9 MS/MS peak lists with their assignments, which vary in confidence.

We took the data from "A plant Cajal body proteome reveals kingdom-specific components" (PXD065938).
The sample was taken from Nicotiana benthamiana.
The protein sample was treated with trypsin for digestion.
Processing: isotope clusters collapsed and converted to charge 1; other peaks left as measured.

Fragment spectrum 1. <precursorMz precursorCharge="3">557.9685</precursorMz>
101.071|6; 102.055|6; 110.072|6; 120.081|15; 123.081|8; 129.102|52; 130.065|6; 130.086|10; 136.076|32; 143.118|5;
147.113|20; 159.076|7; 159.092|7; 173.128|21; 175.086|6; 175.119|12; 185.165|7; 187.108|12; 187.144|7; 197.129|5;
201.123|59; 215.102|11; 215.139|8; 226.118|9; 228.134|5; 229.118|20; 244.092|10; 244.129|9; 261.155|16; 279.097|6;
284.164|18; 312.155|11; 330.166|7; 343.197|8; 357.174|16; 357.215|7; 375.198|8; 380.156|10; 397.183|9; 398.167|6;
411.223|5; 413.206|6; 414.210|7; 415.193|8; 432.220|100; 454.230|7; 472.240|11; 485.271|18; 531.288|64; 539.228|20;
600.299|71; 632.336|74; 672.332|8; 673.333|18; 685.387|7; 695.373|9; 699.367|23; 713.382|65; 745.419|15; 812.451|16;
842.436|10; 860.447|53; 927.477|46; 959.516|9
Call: LGADKDVVEGLSGGQVK
ID confidence: 55%
Competing matches: LGADKDVVELGSGGQVK (25%); something unlisted (20%)
Two adjacent residues could be the other way round.
Peak annotations for the leading candidate: 147.11 y1+ | 745.42 y8+ | 357.17 b4+ | 485.27 b5+ | 600.30 b6+ | 699.37 b7+ | 927.48 b9+ | 129.10 y1-H2O+ | 130.09 y1-NH3+ | 357.22 y3-NH3+ | 143.12 a2+ | 101.07 Imm-Q | 102.06 Imm-E

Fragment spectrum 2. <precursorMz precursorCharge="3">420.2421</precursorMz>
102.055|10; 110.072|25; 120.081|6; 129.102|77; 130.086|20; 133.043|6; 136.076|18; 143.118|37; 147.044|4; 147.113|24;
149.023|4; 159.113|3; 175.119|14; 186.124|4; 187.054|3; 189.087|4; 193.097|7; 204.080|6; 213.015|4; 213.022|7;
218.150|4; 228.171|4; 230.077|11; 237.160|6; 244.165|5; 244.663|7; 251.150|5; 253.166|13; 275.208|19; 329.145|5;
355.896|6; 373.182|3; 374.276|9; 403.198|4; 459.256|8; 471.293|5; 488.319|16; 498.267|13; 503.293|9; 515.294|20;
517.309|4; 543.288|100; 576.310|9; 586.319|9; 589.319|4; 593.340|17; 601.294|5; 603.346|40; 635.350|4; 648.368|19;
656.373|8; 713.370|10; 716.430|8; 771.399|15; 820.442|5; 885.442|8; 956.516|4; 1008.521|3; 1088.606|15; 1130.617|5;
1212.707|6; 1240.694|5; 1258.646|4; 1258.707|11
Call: unknown

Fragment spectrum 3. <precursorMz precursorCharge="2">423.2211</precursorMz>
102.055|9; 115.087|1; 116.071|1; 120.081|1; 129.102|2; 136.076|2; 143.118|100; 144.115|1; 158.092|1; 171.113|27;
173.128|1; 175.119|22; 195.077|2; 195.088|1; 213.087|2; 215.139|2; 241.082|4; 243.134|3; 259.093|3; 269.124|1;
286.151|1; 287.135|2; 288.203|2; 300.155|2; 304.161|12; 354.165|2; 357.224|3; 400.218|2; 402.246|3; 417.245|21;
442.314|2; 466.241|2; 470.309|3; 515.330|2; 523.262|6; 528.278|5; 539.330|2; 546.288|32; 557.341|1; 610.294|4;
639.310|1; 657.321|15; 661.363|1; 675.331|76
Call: GLEEIER
ID confidence: 90%
Peak annotations: 175.12 y1+ | 304.16 y2+ | 417.25 y3+ | 546.29 y4+ | 675.33 y5+ | 171.11 b2+ | 300.16 b3+ | 158.09 y1-NH3+ | 286.15 y2-H2O+ | 287.14 y2-NH3+ | 400.22 y3-NH3+ | 528.28 y4-H2O+ | 657.32 y5-H2O+ | 143.12 a2+ | 215.14 internal-LE-CO | 241.08 internal-EE-H2O | 243.13 internal-LE | 259.09 internal-EE | 102.06 Imm-E

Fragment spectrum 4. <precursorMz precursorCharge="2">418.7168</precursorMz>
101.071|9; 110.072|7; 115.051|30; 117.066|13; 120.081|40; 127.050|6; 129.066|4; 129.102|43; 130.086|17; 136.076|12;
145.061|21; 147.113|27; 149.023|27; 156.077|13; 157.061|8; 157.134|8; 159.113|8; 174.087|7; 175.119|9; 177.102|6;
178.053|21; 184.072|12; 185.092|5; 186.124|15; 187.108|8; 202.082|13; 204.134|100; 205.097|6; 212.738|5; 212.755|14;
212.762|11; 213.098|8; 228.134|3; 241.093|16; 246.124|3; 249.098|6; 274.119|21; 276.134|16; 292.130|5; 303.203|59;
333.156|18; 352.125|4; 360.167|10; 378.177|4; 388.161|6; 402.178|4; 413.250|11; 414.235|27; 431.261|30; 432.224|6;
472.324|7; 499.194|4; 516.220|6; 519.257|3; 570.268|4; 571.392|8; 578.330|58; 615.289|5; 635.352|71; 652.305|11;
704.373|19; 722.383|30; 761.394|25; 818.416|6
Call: GGSGFQVGK
ID confidence: 99%
Peak annotations: 147.11 y1+ | 204.13 y2+ | 303.20 y3+ | 431.26 y4+ | 578.33 y5+ | 635.35 y6+ | 722.38 y7+ | 115.05 b2+ | 202.08 b3+ | 129.10 y1-H2O+ | 130.09 y1-NH3+ | 186.12 y2-H2O+ | 187.11 y2-NH3+ | 413.25 y4-H2O+ | 414.24 y4-NH3+ | 704.37 y7-H2O+ | 761.39 y8-H2O+ | 184.07 b3-H2O+ | 241.09 b4-H2O+ | 388.16 b5-H2O+ | 516.22 b6-H2O+ | 615.29 b7-H2O+ | 174.09 a3+ | 117.07 internal-GS-CO | 127.05 internal-GS-H2O | 145.06 internal-GS | 177.10 internal-GF-CO | 205.10 internal-GF | 228.13 internal-QV | 274.12 internal-SGF-H2O | 276.13 internal-FQ | 292.13 internal-SGF | 333.16 internal-GFQ | 432.22 internal-GFQV | 101.07 Imm-Q | 120.08 Imm-F

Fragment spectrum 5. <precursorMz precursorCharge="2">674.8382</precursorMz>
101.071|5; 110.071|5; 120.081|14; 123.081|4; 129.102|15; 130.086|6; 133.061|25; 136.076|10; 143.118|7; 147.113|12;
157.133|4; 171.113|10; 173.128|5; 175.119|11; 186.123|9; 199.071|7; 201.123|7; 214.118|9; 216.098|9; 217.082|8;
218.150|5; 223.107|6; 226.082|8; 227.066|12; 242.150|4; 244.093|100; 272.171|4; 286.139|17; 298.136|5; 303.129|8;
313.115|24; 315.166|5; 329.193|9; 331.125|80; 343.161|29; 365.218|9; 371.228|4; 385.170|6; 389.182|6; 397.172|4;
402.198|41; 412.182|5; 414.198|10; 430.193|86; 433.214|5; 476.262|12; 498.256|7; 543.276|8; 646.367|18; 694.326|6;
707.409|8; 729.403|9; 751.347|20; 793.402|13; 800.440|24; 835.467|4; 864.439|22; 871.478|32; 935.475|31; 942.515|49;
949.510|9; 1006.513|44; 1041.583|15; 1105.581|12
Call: DQVAAAM(+15.99)GIFGPR
ID confidence: 99%
Peak annotations: 175.12 y1+ | 272.17 y2+ | 329.19 y3+ | 476.26 y4+ | 646.37 y6+ | 793.40 y7+ | 864.44 y8+ | 935.48 y9+ | 1006.51 y10+ | 1105.58 y11+ | 244.09 b2+ | 343.16 b3+ | 414.20 b4+ | 729.40 y7-CH4SO+ | 800.44 y8-CH4SO+ | 871.48 y9-CH4SO+ | 942.52 y10-CH4SO+ | 1041.58 y11-CH4SO+ | 226.08 b2-H2O+ | 227.07 b2-NH3+ | 397.17 b4-NH3+ | 216.10 a2+ | 315.17 a3+ | 214.12 internal-AAA | 242.15 internal-VAA | 389.18 internal-AM(+15.99)GI | 101.07 Imm-Q | 120.08 Imm-F

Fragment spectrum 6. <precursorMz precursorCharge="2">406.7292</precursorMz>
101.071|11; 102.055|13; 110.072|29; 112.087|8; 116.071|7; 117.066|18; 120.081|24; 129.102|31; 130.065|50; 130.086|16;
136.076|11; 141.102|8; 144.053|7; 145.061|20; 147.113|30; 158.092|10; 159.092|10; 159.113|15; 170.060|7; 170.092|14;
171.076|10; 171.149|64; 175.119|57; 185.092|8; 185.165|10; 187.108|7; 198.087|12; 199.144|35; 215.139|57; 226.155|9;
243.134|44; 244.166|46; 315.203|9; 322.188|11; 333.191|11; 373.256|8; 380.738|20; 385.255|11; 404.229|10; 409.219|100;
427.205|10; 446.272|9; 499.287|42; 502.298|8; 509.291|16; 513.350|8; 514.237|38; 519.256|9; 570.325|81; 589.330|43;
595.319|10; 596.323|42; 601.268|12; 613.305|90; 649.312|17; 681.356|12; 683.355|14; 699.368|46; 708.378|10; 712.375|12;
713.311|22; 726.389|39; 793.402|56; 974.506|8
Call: IEAPSAPK
ID confidence: 95%
Peak annotations: 147.11 y1+ | 244.17 y2+ | 315.20 y3+ | 499.29 y5+ | 570.33 y6+ | 699.37 y7+ | 243.13 b2+ | 129.10 y1-H2O+ | 130.09 y1-NH3+ | 226.16 y2-H2O+ | 681.36 y7-H2O+ | 215.14 a2+ | 102.06 Imm-E

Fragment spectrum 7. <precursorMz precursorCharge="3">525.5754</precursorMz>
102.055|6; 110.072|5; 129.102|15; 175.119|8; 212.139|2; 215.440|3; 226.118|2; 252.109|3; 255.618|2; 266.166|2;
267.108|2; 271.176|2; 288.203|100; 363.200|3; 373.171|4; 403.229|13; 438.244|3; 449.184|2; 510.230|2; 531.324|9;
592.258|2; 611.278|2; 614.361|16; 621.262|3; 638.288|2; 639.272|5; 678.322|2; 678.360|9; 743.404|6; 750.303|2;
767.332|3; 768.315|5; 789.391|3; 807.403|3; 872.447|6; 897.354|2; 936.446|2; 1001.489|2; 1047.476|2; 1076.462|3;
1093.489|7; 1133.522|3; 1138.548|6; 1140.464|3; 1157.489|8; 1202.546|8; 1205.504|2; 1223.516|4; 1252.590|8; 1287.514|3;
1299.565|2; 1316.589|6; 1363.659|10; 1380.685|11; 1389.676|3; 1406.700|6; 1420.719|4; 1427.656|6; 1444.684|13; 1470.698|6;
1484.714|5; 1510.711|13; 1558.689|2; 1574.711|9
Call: no peptide assigned

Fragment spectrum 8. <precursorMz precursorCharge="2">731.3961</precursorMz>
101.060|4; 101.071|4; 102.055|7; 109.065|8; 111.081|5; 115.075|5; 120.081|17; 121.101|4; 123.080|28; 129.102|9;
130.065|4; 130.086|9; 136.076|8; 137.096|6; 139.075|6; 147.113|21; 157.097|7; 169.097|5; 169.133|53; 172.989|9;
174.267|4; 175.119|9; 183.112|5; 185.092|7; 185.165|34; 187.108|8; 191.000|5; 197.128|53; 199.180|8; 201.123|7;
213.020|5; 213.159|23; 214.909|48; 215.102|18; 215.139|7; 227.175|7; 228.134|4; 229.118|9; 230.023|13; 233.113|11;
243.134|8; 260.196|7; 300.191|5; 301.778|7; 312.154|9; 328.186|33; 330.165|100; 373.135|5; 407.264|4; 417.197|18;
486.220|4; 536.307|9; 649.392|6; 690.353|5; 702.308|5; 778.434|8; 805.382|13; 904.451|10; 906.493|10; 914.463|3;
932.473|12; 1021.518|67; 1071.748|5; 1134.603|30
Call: no reliable match

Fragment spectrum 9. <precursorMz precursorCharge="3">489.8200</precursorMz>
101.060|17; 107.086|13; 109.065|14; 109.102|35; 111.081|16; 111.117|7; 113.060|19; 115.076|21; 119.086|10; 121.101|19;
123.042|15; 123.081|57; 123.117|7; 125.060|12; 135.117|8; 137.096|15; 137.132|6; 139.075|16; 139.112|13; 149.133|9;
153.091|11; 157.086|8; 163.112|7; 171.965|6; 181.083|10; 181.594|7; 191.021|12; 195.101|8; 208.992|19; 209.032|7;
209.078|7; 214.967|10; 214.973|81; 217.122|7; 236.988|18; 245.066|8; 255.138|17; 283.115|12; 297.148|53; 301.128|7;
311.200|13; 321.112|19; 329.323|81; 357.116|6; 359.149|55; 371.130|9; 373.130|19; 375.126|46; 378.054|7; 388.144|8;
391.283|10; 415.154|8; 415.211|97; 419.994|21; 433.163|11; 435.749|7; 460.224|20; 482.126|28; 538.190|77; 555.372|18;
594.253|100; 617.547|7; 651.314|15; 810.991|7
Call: none found